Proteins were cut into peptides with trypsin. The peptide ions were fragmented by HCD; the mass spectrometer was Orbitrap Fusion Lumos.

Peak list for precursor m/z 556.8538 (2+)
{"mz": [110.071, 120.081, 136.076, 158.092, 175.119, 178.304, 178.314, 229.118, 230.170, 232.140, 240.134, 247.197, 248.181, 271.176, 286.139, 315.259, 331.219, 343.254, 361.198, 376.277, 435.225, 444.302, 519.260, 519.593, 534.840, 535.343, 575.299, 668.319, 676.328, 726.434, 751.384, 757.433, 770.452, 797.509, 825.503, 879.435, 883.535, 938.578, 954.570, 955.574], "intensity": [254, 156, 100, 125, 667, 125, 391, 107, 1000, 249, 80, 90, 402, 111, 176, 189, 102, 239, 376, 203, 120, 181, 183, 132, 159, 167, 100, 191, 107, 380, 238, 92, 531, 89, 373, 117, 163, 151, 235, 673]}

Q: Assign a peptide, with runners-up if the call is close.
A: [TMT6plex]-IGGTPAVLR
Match probability: 95%

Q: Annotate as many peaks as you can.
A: 158.09: y1-17 | 175.12: y1 | 230.17: tag ion | 271.18: y2-17 | 315.26: a1 | 343.25: b1 | 726.43: b6 | 770.45: y8 | 797.51: a7 | 825.50: b7 | 938.58: b8

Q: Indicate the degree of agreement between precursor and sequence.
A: Calculated m/z 556.8531 implies an error of +1.3 ppm.

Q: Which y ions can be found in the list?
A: y1 and y8.

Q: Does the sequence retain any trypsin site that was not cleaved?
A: No missed cleavages.

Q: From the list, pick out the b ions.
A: b1, b6, b7 and b8.